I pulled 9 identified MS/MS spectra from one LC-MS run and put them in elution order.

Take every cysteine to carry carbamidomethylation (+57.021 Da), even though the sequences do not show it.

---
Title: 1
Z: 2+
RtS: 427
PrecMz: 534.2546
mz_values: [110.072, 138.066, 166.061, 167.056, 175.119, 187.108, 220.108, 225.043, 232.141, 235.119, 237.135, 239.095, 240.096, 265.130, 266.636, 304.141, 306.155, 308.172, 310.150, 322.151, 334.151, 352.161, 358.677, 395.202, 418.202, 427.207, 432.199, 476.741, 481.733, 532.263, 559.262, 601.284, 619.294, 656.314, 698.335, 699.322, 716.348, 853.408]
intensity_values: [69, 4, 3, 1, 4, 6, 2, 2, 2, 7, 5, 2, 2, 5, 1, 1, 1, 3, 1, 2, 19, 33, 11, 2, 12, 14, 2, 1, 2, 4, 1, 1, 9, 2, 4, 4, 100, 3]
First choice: DVHPSHYGR (0.99)
What each peak is: 110.07 imm H | 175.12 y1 | 187.11 a2 | 232.14 y2 | 235.12 int HP | 237.14 int VH | 266.64 y4²⁺ | 304.14 int HPS-H2O | 310.15 y5²⁺ | 322.15 int HPS | 334.15 b3-H2O | 352.16 b3 | 358.68 y6²⁺ | 395.20 y3 | 418.20 y7-H2O²⁺ | 427.21 y7²⁺ | 476.74 y8²⁺ | 532.26 y4 | 601.28 y5-H2O | 619.29 y5 | 698.34 y6-H2O | 699.32 y6-NH3 | 716.35 y6 | 853.41 y7

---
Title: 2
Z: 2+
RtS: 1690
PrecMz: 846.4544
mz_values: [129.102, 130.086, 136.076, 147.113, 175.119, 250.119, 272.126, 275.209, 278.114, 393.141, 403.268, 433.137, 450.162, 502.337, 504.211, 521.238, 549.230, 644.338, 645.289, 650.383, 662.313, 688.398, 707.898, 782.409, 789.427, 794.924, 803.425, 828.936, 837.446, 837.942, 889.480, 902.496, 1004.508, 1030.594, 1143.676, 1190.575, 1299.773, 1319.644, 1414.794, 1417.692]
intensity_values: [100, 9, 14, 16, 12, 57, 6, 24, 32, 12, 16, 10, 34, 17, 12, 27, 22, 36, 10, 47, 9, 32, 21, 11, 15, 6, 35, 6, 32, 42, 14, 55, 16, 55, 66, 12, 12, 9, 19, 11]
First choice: NYDGVLKVDGEVGAKK (0.99)
What each peak is: 129.10 y1-H2O | 130.09 y1-NH3 | 136.08 imm Y | 147.11 y1 | 250.12 a2 | 272.13 int DGV | 275.21 y2 | 278.11 b2 | 393.14 b3 | 403.27 y4 | 433.14 b4-NH3 | 450.16 b4 | 502.34 y5 | 521.24 a5 | 549.23 b5 | 645.29 b6-NH3 | 650.38 y13²⁺ | 662.31 b6 | 688.40 y7 | 707.90 y14²⁺ | 789.43 y15²⁺ | 803.43 y8 | 837.45 parent-H2O²⁺ | 837.94 parent-NH3²⁺ | 889.48 b8 | 902.50 y9 | 1004.51 b9 | 1030.59 y10 | 1143.68 y11 | 1190.58 b11 | 1299.77 y13 | 1414.79 y14 | 1417.69 b14

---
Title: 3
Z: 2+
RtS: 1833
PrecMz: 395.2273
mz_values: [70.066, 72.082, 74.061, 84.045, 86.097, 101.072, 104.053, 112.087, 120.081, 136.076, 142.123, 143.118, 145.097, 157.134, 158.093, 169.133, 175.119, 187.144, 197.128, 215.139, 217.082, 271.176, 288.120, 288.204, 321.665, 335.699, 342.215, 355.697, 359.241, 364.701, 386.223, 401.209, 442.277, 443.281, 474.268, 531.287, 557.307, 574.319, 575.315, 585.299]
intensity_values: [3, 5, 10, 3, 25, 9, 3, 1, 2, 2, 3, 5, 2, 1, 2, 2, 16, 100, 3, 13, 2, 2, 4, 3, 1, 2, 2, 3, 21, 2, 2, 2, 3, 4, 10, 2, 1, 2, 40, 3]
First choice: TLTDALR (0.99)
What each peak is: 74.06 a1 | 86.10 imm L/I | 112.09 imm R-NH3 | 158.09 y1-NH3 | 175.12 y1 | 187.14 a2 | 197.13 b2-H2O | 215.14 b2 | 217.08 int TD | 271.18 y2-NH3 | 288.12 int TDA | 288.20 y2 | 335.70 y6-H2O²⁺ | 342.22 y3-NH3 | 359.24 y3 | 386.22 parent-H2O²⁺ | 474.27 y4 | 557.31 y5-H2O | 575.32 y5

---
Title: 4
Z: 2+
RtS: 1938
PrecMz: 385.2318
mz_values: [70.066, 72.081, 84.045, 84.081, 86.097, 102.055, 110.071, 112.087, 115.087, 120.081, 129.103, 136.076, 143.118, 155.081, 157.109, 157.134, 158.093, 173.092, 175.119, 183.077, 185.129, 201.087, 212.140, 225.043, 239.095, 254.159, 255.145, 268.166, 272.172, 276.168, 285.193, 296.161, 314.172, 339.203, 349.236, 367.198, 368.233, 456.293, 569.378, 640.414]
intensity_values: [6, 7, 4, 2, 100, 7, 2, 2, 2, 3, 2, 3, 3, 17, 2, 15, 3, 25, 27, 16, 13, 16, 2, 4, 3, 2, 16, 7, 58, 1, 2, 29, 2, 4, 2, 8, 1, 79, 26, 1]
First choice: EALAIPR (0.99)
What each peak is: 70.07 imm P | 84.05 imm E-H2O | 86.10 imm L/I | 102.06 a1 | 112.09 imm R-NH3 | 157.11 y1-H2O | 157.13 int AL-CO | 158.09 y1-NH3 | 173.09 a2 | 175.12 y1 | 183.08 b2-H2O | 185.13 int AL | 201.09 b2 | 254.16 y2-H2O | 255.15 y2-NH3 | 272.17 y2 | 285.19 y5²⁺ | 296.16 b3-H2O | 314.17 b3 | 367.20 b4-H2O | 368.23 y3-NH3 | 456.29 y4 | 569.38 y5 | 640.41 y6

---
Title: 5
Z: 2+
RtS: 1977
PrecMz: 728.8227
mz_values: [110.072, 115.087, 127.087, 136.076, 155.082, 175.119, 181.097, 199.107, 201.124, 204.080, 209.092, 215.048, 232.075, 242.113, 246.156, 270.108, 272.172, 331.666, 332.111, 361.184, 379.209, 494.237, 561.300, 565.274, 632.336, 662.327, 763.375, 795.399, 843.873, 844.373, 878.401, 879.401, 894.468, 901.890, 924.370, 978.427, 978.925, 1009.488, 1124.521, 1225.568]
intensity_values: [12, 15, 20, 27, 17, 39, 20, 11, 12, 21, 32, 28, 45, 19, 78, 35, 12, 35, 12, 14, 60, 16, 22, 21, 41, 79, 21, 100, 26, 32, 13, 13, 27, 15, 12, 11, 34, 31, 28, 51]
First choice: ACTDDVYATVDAR (0.99)
What each peak is: 136.08 imm Y | 175.12 y1 | 201.12 int TV | 204.08 a2 | 232.08 b2 | 246.16 y2 | 332.11 int TDD | 361.18 y3 | 561.30 y5 | 632.34 y6 | 795.40 y7 | 894.47 y8 | 1009.49 y9 | 1124.52 y10 | 1225.57 y11
Probably mixed in: EPGPDGTSREYDDTPADFGR (3+), giving 379.21 y3 | 494.24 y4 | 565.27 y5 | 662.33 y6 | 763.38 y7 | 878.40 y8

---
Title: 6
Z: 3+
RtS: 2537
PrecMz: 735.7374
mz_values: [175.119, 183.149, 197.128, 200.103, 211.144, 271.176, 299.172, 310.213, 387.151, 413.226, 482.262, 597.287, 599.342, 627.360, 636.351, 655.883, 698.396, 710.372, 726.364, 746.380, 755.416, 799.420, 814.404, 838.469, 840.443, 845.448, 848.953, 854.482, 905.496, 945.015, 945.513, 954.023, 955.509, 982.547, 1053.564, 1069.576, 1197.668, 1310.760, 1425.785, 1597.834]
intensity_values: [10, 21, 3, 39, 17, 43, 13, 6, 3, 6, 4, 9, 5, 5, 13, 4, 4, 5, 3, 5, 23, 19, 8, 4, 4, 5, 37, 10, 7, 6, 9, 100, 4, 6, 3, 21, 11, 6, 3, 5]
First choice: AAGVPIVGDDIKSQVGATITHR (0.99)
What each peak is: 175.12 y1 | 183.15 int PI-CO | 197.13 int VP | 200.10 b3 | 211.14 int PI | 271.18 a4 | 299.17 b4 | 310.21 int VPI | 387.15 int VGDD | 413.23 y3 | 482.26 int PIVGD | 597.29 int PIVGDD | 599.34 y11²⁺ | 627.36 y5 | 655.88 y12²⁺ | 698.40 y6 | 755.42 y7 | 799.42 y15²⁺ | 848.95 y16²⁺ | 854.48 y8 | 905.50 y17²⁺ | 945.02 y18-H2O²⁺ | 945.51 y18-NH3²⁺ | 954.02 y18²⁺ | 982.55 y9 | 1069.58 y10 | 1197.67 y11 | 1310.76 y12 | 1425.79 y13 | 1597.83 y15

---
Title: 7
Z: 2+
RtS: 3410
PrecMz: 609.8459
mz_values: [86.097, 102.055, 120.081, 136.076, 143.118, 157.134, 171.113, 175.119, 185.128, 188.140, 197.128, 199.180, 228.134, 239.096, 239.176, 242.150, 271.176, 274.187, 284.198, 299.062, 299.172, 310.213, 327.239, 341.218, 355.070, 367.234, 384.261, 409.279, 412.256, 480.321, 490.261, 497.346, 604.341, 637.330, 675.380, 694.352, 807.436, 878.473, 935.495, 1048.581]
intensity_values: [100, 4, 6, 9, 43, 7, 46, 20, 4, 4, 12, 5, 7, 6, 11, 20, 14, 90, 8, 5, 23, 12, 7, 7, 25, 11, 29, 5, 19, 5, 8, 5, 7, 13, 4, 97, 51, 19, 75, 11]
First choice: GLLGALGFTDVR (0.99)
What each peak is: 86.10 imm L/I | 120.08 imm F | 143.12 a2 | 157.13 int AL-CO | 171.11 b2 | 175.12 y1 | 185.13 int AL | 242.15 int LGA | 274.19 y2 | 284.20 b3 | 299.17 int GALG | 341.22 b4 | 384.26 a5 | 412.26 b5 | 490.26 y4 | 637.33 y5 | 694.35 y6 | 807.44 y7 | 878.47 y8 | 935.50 y9 | 1048.58 y10

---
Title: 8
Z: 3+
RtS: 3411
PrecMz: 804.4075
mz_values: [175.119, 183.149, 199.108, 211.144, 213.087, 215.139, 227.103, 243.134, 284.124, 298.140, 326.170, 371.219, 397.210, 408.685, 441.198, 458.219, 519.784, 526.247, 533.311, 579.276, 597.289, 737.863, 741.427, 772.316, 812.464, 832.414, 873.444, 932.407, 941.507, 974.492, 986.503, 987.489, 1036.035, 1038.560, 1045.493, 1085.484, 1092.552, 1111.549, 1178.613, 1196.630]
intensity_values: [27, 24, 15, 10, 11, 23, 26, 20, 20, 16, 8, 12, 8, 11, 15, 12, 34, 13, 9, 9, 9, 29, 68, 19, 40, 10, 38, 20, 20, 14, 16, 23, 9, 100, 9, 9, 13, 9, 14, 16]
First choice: AGVPIDDILTSAFHTPAGDGTSLR (0.90)
What each peak is: 175.12 y1 | 533.31 y5 | 873.44 y9 | 974.49 y10 | 987.49 y19²⁺ | 1092.55 y21²⁺ | 1111.55 y11
Probably mixed in: ELAPDALEM[+15.9949]DLGTPEAPEQLVR (3+), giving 243.13 b2 | 597.29 b6 | 741.43 y6 | 812.46 y7 | 941.51 y8 | 1038.56 y9 | 1196.63 y11

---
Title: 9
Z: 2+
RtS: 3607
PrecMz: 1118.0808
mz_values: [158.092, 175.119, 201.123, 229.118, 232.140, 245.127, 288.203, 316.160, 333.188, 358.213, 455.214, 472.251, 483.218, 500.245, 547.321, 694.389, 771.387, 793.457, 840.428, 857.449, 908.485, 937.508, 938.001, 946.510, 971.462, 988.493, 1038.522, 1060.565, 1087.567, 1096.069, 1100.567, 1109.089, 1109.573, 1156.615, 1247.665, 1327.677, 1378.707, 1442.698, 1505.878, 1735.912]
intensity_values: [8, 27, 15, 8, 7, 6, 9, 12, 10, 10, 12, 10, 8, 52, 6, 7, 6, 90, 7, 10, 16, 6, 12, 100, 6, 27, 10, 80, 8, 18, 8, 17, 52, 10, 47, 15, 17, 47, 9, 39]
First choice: DIDRPFLMPIEDVFTITGR (0.99)
What each peak is: 158.09 y1-NH3 | 175.12 y1 | 201.12 a2 | 229.12 b2 | 232.14 y2 | 245.13 int PF | 316.16 y3-NH3 | 333.19 y3 | 358.21 int PFL | 455.21 int PIED | 472.25 a4 | 483.22 b4-NH3 | 500.25 b4 | 547.32 y5 | 694.39 y6 | 771.39 b13²⁺ | 793.46 y7 | 840.43 b7-NH3 | 857.45 b7 | 908.49 y8 | 937.51 y16-H2O²⁺ | 938.00 y16-NH3²⁺ | 946.51 y16²⁺ | 971.46 b8-NH3 | 988.49 b8 | 1060.57 y18²⁺ | 1109.57 parent-NH3²⁺ | 1247.67 y11 | 1327.68 b11 | 1378.71 y12 | 1442.70 b12 | 1735.91 y15

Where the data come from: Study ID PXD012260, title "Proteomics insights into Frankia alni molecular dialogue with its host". Sample: Frankia alni ACN14a. Recorded for this sample: strain: ACN14a. Protein digestion was performed with trypsin. Acquisition was done on Q Exactive.